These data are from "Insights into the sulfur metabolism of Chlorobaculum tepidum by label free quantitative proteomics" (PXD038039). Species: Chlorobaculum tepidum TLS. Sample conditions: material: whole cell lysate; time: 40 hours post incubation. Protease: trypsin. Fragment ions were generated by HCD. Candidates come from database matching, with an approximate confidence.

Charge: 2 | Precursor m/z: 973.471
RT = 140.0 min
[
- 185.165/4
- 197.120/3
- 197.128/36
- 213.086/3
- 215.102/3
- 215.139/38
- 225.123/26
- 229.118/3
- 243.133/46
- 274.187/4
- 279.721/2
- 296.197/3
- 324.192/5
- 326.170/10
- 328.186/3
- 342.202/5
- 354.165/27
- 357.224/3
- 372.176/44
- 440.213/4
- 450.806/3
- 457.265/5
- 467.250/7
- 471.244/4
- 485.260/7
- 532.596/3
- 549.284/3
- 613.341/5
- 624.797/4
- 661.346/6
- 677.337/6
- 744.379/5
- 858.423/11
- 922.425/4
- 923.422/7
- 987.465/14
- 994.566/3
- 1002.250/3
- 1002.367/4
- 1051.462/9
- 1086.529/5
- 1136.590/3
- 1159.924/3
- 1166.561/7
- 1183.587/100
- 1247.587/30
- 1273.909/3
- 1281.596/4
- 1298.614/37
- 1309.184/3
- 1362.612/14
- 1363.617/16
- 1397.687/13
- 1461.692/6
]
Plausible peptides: {"EIELVDPVENMGAQM[Oxidation]VR": "moderate", "EIELVDPVENM[Oxidation]GAQMVR": "very low"}
Positional isomers that this scan does not fully resolve.
Taxon: Chlorobaculum tepidum
Neutral mass: 1944.927 Da
Peaks accounted for, taking the likeliest candidate: 274.187 [y(2)], 549.284 [y(4)], 677.337 [y(6)], 922.425 [y(8)], 1051.462 [y(9)], 1247.587 [y(11)], 1362.612 [y(12)], 1461.692 [y(13)], 243.133 [b(2)], 372.176 [b(3)], 485.260 [b(4)], 357.224 [y(3)-CH4SO], 613.341 [y(6)-CH4SO], 744.379 [y(7)-CH4SO], 858.423 [y(8)-CH4SO], 987.465 [y(9)-CH4SO], 1086.529 [y(10)-CH4SO], 1183.587 [y(11)-CH4SO], 1298.614 [y(12)-CH4SO], 1397.687 [y(13)-CH4SO], 225.123 [b(2)-H2O], 354.165 [b(3)-H2O], 467.250 [b(4)-H2O], 215.139 [a(2)], 457.265 [a(4)], 197.128 [internal PV], 213.086 [internal DP], 215.102 [internal VD], 229.118 [internal VE], 324.192 [internal ELV-H2O], 326.170 [internal PVE], 328.186 [internal LVD], 342.202 [internal ELV], 440.213 [internal PVEN], 1363.617 [y(12) M+1]